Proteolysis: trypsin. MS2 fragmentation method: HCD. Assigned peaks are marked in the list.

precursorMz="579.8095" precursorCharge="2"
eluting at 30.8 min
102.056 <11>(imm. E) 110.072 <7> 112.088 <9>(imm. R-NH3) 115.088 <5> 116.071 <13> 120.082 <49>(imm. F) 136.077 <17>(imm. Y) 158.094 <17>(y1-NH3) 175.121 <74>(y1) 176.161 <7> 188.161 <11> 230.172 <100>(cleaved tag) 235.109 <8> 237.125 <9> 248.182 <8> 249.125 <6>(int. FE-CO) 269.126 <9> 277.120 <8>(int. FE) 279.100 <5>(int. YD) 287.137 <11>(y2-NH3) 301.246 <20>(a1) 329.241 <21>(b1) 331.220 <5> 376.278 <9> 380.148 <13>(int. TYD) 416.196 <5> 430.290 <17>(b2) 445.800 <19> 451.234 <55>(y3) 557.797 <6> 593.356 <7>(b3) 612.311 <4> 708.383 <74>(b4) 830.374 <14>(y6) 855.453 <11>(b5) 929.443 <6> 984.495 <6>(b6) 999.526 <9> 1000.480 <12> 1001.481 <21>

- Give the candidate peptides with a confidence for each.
  * [TMT6plex]-VTYDFER: firm, 98%